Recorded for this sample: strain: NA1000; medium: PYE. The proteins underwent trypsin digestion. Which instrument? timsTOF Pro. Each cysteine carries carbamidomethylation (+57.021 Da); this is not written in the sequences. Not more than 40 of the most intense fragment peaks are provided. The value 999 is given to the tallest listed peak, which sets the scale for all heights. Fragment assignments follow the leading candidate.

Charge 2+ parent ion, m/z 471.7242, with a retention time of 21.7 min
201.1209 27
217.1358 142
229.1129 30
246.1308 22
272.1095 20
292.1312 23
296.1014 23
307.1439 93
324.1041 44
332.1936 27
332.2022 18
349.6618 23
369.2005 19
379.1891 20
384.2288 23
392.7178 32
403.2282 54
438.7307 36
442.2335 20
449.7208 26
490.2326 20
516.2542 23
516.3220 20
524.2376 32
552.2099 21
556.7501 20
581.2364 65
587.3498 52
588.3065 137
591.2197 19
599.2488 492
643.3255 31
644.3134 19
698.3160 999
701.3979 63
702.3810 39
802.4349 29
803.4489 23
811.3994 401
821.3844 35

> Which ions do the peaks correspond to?
- a2, 217.1358
- y2, 307.1439
- y5^2, 349.6618
- int(VEYC), 552.2099
- y4-18, 581.2364
- y4, 599.2488
- y5, 698.3160
- y6, 811.3994

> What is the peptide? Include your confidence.
MIVEYCK
Assignment confidence: firm

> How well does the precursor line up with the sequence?
Calculated m/z 471.7248 implies an error of -1.3 ppm.